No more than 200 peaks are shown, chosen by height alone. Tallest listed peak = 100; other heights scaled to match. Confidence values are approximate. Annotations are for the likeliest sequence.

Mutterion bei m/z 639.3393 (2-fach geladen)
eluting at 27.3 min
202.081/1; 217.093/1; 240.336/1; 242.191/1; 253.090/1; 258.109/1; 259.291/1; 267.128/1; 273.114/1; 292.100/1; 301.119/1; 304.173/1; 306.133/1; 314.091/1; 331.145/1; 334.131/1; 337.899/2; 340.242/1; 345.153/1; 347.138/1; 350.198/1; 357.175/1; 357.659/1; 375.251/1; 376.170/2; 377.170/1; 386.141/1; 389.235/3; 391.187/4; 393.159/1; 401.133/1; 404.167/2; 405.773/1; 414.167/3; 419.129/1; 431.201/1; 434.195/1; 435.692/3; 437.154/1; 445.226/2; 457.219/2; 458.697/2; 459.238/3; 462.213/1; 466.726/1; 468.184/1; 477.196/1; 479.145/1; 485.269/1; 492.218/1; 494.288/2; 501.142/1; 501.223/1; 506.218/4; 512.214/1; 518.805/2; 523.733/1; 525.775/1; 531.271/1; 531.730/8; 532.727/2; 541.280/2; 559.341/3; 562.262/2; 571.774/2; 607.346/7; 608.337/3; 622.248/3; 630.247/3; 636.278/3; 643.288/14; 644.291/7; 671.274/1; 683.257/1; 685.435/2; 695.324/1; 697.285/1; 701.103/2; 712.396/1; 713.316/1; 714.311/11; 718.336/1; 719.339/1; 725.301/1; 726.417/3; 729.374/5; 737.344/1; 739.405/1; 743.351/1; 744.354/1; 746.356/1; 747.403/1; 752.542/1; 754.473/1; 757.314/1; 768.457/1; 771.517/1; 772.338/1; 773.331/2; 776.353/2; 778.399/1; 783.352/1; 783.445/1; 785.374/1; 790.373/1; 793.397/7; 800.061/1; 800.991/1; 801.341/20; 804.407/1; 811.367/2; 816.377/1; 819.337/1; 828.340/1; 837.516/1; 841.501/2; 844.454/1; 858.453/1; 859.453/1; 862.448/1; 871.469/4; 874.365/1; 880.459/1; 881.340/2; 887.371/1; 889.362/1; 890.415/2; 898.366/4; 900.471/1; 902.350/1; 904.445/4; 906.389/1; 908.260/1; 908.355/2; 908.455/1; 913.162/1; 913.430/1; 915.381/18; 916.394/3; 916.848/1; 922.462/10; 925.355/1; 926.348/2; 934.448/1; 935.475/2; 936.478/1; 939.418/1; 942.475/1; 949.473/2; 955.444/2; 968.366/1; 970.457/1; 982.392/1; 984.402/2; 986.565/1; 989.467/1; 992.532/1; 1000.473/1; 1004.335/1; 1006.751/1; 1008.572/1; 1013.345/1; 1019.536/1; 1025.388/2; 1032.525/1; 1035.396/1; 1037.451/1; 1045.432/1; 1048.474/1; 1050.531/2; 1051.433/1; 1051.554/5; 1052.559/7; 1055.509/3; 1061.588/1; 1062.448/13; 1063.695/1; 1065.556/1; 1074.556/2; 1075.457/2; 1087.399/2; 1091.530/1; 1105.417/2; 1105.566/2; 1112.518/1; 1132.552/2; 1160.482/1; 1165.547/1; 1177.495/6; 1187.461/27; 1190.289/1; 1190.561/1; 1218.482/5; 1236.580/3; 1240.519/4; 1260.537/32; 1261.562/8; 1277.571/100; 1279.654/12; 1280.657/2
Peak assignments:
  389.24 y3 +LEK
  559.34 y5 +AV
  793.40 y7 +SM(+15.99)
  922.46 y8 +E
  1050.53 y9 +K
  525.78 y9++
  485.27 b4
  790.37 b7 +SM(+15.99)A
  445.23 b8++ +V
  858.45 y8-CH4SO
  904.45 y8-H2O
  1032.53 y9-H2O
  773.33 b7-NH3
  859.45 y8-CH4SO isotope
First choice: NLKESM(+15.99)AVLEK
Certainty: 90%
Mods: oxidation on M6
Molecular formula: C54H96N14O19S
Monoisotopic mass: 1276.6697 Da
Intensity explained: 7%
Bonds covered: 6 of 10
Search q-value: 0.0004
Organism: Homo sapiens
Observed mass: 1276.664 Da

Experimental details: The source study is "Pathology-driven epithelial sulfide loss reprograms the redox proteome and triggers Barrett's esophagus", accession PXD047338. The origin of the sample is Homo sapiens. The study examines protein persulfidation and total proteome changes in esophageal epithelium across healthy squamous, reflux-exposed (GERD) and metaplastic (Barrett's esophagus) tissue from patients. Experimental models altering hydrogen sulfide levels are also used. Sample conditions: material: esophageal biopsy. Enzyme used for proteolysis: trypsin. Measurements were performed with timsTOF Pro 2 as the instrument.